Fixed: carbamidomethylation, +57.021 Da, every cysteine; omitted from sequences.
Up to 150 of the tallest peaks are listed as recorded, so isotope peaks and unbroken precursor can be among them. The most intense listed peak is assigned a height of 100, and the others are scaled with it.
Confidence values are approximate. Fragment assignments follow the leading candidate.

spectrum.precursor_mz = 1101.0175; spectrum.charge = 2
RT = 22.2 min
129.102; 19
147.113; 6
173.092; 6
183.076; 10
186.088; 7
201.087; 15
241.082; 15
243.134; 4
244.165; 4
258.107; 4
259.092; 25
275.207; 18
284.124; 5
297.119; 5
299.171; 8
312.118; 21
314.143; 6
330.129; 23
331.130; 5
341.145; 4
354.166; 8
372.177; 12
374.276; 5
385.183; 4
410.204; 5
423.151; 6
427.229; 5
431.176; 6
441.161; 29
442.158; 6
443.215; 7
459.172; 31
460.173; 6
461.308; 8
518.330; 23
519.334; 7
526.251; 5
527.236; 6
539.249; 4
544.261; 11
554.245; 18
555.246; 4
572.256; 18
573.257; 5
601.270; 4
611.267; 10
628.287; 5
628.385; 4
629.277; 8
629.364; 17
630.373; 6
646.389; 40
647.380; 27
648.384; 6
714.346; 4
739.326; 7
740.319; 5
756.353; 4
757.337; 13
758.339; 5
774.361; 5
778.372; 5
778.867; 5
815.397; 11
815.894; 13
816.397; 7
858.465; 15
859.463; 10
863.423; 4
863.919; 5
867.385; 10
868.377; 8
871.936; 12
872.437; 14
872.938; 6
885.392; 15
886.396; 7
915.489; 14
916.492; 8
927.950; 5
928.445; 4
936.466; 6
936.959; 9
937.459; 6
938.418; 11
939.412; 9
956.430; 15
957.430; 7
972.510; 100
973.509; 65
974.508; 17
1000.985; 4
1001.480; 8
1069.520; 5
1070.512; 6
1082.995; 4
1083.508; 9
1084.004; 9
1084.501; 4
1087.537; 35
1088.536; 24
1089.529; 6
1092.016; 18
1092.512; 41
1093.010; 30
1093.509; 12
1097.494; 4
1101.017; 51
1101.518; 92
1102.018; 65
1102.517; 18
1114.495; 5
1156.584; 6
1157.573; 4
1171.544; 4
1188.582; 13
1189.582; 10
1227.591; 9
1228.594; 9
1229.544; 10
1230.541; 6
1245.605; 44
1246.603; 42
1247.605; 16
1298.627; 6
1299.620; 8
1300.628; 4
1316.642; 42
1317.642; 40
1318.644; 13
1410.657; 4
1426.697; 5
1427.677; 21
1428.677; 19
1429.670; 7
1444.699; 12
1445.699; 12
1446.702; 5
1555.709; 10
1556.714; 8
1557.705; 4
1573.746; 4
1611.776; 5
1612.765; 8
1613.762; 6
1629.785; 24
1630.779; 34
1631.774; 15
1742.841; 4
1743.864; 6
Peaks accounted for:
147.113 → y(1) +K
275.207 → y(2) +K
374.276 → y(3) +V
461.308 → y(4) +S
518.330 → y(5) +G
646.389 → y(6) +Q
858.465 → y(8) +PD
915.489 → y(9) +G
972.510 → y(10) +G
1087.537 → y(11) +N[Deamidated]
1188.582 → y(12) +T
1245.605 → y(13) +G
1316.642 → y(14) +A
1444.699 → y(15) +Q
1629.785 → y(17) +GQ
815.397 → y(17)++
871.936 → y(18)++ +L
936.466 → y(19)++ +E
1000.985 → y(20)++ +E
201.087 → b(2) +EA
330.129 → b(3) +E
459.172 → b(4) +E
572.256 → b(5) +L
629.277 → b(6) +G
757.337 → b(7) +Q
885.392 → b(8) +Q
956.430 → b(9) +A
1114.495 → b(11) +GT
129.102 → y(1)-H2O
629.364 → y(6)-NH3
1069.520 → y(11)-H2O
1070.512 → y(11)-NH3
1227.591 → y(13)-H2O
1298.627 → y(14)-H2O
1299.620 → y(14)-NH3
1426.697 → y(15)-H2O
1427.677 → y(15)-NH3
714.346 → y(15)-NH3++
778.372 → y(16)-NH3++
1611.776 → y(17)-H2O
1612.765 → y(17)-NH3
863.423 → y(18)-NH3++
927.950 → y(19)-NH3++
183.076 → b(2)-H2O
312.118 → b(3)-H2O
441.161 → b(4)-H2O
554.245 → b(5)-H2O
611.267 → b(6)-H2O
739.326 → b(7)-H2O
867.385 → b(8)-H2O
938.418 → b(9)-H2O
173.092 → a(2)
431.176 → a(4)
544.261 → a(5)
1092.016 → p-H2O++
1092.512 → p-NH3++
1101.017 → p++
186.088 → int. GQ
241.082 → int. EE-H2O
243.134 → int. EL
259.092 → int. EE
299.171 → int. LGQ
314.143 → int. GQQ
341.145 → int. PDQ
354.166 → int. EEL-H2O
372.177 → int. EEL
385.183 → int. GQQA
427.229 → int. LGQQ
443.215 → int. AEEL
331.130 → b(3) iso1
460.173 → b(4) iso1
519.334 → y(5) iso1
555.246 → b(5)-H2O iso1
573.257 → b(5) iso1
630.373 → y(6)-NH3 iso1
758.339 → b(7) iso1
778.867 → y(16)-NH3++ iso1
815.894 → y(17)++ iso1
816.397 → y(17)++ iso2
859.463 → y(8) iso1
863.919 → y(18)-NH3++ iso1
872.437 → y(18)++ iso1
872.938 → y(18)++ iso2
886.396 → b(8) iso1
916.492 → y(9) iso1
928.445 → y(19)-NH3++ iso1
957.430 → b(9) iso1
973.509 → y(10) iso1
974.508 → y(10) iso2
1001.480 → y(20)++ iso1
1088.536 → y(11) iso1
1093.010 → p-NH3++ iso1
1093.509 → p-NH3++ iso2
1101.518 → p++ iso1
1102.018 → p++ iso2
1102.517 → p++ iso3
1189.582 → y(12) iso1
1228.594 → y(13)-H2O iso1
1246.603 → y(13) iso1
1247.605 → y(13) iso2
1300.628 → y(14)-NH3 iso1
1317.642 → y(14) iso1
1318.644 → y(14) iso2
1428.677 → y(15)-NH3 iso1
1429.670 → y(15)-NH3 iso2
1445.699 → y(15) iso1
1446.702 → y(15) iso2
1613.762 → y(17)-NH3 iso1
1630.779 → y(17) iso1
1631.774 → y(17) iso2
Possible peptides: {"EAEELGQQAGTN[Deamidated]GGPDQGSVKK": "almost certain, 99%"}
Mods: deamidation on N12; Chemical formula: C89H145N27O38; Matched intensity: 88%; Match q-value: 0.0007; From protein: Gap junction alpha-8 protein (GJA8, P48165); Observed mass: 2200.020 Da

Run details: Source species: Homo sapiens. Conditions of this sample: material: lens fiber cells; extract: urea-insoluble fraction. The digesting enzyme was trypsin. Run on Q Exactive, fragmented with HCD.